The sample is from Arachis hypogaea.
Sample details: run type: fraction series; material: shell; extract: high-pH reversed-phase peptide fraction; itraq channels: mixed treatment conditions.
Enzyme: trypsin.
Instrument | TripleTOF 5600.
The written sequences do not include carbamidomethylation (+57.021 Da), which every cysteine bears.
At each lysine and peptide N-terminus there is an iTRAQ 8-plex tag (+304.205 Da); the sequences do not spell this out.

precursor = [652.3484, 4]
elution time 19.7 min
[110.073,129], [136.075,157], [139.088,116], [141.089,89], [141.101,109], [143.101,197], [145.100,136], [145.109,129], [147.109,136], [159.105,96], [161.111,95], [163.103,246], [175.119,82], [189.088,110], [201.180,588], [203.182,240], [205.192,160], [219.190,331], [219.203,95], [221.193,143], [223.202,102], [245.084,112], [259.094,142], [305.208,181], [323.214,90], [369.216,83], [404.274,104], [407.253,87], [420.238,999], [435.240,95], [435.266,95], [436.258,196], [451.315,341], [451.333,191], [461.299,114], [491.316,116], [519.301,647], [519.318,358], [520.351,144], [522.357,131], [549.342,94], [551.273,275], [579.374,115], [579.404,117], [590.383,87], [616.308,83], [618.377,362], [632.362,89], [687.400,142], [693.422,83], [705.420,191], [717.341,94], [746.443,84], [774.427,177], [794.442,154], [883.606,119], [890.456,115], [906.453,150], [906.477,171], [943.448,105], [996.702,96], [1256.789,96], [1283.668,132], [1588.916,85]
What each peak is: {"y1 +K": 451.315, "y2 +K": 883.606, "y3 +L": 996.702, "y5 +EM": 1256.789, "y6^2 +E": 693.422, "y8^2 +SD": 794.442, "b1 +D": 420.238, "b2 +V": 519.301, "b3 +V": 618.377, "b4 +S": 705.420, "b6 +SN": 906.477, "b4-H2O": 687.400, "b5-H2O": 774.427, "a2": 491.316, "a3": 590.383}
Suggested sequence: DVVSSNLSDEEMLKK (confidence 99%)
PTMs: only the fixed ones | Molecular formula: C91[13C]21H192N27[15N]3O37S | Theoretical neutral mass: 2605.4401 Da | Bond coverage: 11 of 14 | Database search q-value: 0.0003 | Measured neutral mass: 2605.364 Da | Order taken from the database: S5-N6, S8-D9, E11-M12